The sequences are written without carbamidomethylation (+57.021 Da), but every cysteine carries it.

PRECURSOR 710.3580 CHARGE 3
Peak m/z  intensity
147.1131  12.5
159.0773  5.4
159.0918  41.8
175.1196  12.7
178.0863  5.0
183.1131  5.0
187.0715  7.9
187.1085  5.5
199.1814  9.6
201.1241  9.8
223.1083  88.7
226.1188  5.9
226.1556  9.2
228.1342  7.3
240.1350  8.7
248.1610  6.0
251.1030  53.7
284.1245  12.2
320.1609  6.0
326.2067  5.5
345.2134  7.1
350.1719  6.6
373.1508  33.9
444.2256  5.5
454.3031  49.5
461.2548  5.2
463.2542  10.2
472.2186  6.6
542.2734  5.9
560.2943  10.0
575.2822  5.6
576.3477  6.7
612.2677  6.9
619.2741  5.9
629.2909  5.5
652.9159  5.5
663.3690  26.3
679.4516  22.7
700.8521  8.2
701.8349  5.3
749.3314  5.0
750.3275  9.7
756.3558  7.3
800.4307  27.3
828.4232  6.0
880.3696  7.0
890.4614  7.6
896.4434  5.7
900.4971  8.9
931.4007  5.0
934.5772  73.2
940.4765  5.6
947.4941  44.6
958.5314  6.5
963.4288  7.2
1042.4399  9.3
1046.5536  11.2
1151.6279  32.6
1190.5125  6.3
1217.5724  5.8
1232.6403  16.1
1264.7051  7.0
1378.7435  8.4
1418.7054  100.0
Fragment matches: {"y1": 147.11, "a2": 223.11, "b2": 251.10, "b3": 350.17, "y4": 454.30, "y6": 679.45, "y17++": 890.46, "y9": 934.58, "y11": 1151.63, "y12": 1264.71, "y13": 1378.74}
Sequence: SYVSDAQNLGCPSAPKPPIK
Assignment confidence: 90%
Modified residues: only the fixed ones
Calculated monoisotopic mass: 2128.0623 Da
Matched intensity: 37%
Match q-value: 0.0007
Taxon: Sordaria macrospora

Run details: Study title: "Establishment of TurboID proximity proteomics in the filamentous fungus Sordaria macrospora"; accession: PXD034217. Source species: Sordaria macrospora. Recorded for this sample: material: mycelium; medium: Sordaria Westergaard's medium with 50 nM biotin and 40 mg/L arginine; time: 4 days growth; treatment: biotin boost 10 µM, 30 min; extract: biotin affinity purification (Strep-Tactin). The peptides come from proteins digested with trypsin. These spectra were measured on Q Exactive HF. The peak lists were processed by MaxQuant, which moves fragments of known charge to their 1+ m/z.